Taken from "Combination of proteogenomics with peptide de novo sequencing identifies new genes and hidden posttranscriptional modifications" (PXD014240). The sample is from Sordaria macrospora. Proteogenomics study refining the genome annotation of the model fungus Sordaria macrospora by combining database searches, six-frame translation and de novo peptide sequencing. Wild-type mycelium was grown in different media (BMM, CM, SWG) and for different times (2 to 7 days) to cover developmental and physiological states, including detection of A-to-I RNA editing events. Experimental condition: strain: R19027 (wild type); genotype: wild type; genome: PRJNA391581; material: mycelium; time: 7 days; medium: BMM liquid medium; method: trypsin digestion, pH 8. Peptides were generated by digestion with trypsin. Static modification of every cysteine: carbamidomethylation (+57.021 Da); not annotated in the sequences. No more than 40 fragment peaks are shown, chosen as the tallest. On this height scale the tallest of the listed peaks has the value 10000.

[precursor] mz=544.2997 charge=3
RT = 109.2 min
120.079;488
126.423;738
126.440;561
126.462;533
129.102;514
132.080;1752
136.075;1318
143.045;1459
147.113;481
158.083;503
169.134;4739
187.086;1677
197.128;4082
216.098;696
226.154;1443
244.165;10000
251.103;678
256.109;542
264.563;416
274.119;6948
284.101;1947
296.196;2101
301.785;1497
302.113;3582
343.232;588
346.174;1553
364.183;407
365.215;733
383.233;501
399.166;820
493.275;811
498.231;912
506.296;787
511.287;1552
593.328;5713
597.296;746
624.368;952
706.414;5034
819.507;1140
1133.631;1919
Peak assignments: y(1) +K (147.113), y(2) +P (244.165), y(3) +V (343.232), y(4) +Y (506.296), y(5) +S (593.328), y(6) +L (706.414), y(7) +I (819.507), b(2) +DW (302.113), b(3) +P (399.166), b(4) +V (498.231), b(5) +V (597.296), y(1)-H2O (129.102), y(2)-H2O (226.154), b(2)-H2O (284.101), a(2) (274.119), internal-PV-CO (169.134), internal-PV (197.128), internal-SQ (216.098), internal-SY (251.103), internal-PVV (296.196), internal-PVVSQ (511.287), internal-PVVSQI (624.368), imm(Y) (136.075)
Possible identities:
1. DWPVVSQILSYVPK, probability 99%
Modifications: none
Elemental formula: C78H119N17O21
Calculated mass: 1629.8766 Da
Bond coverage: 11 of 13
From protein: alpha-1,2-Mannosidase (SMACR_03884, A0A8S8ZS51)
Position in protein: 127-140
Species: Sordaria macrospora
Stretches of unproven order: D1-W2, S6-Q7